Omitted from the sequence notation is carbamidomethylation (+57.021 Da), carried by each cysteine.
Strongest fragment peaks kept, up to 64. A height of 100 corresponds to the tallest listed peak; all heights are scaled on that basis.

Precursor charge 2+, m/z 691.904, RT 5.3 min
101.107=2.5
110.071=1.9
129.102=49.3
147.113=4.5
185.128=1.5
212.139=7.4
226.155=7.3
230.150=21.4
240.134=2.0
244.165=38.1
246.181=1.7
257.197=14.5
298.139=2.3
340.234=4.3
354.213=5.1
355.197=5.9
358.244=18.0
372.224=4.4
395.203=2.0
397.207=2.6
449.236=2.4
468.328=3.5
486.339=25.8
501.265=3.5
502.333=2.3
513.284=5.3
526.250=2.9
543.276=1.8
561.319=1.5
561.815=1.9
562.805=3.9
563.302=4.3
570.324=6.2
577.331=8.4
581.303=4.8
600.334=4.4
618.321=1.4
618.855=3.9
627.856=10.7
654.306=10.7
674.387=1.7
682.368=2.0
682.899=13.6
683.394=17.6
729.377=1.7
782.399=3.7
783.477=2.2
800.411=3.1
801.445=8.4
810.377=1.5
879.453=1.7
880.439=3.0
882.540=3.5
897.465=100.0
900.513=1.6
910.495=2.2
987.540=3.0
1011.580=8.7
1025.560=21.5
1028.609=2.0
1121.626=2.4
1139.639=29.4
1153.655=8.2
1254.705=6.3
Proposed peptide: KTKKPAEVEQPK
Confidence: near certain, 99%
Other contenders: n/a
Modified residues: none
Chemical formula: C61H107N17O19
Theoretical neutral mass: 1381.7929 Da
Intensity explained: 91%
Cleavages seen: 11 of 11
Source protein: Triadin (TRDN, Q13061)
Residues: 382-393
Taxon: Homo sapiens
Precursor neutral mass: 1381.793 Da
Order not shown by the fragments: none
Annotated peaks:
a1 101.107
y1-18 129.102
y1 147.113
b2-18 212.139
y2-18 226.155
b2 230.150
y2 244.165
int. KK 257.197
int. PAE 298.139
b3-18 340.234
y3-18 354.213
y3-17 355.197
b3 358.244
y3 372.224
int. PAEV 397.207
y8(2+) 449.236
b4-18 468.328
b4 486.339
y4 501.265
y9(2+) 513.284
int. PAEVE 526.250
b10-18(2+) 561.319
b10-17(2+) 561.815
b10(2+) 570.324
y10(2+) 577.331
y5 600.334
b11(2+) 618.855
y11(2+) 627.856
int. PAEVEQ 654.306
p-18(2+) 682.899
p-17(2+) 683.394
y6 729.377
y7-18 782.399
b7 783.477
y7 800.411
y8-18 879.453
y8-17 880.439
b8 882.540
y8 897.465
b9 1011.580
y9 1025.560
b10-18 1121.626
b10 1139.639
y10 1153.655
y11 1254.705
Probably mixed in: KEHSVPSDKQVK (2+), giving y2 246.181, b3 395.203, y4 502.333, b5 581.303, y7 801.445, y8 900.513, y9 987.540

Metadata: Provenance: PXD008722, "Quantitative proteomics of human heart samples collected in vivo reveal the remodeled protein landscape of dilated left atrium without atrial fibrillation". This one is from Homo sapiens. Conditions of this sample: material: right atrium biopsy; clinical group: mitral valve regurgitation; fraction: 8. The peptides come from proteins digested with trypsin. Instrument and fragmentation method: Q Exactive, HCD.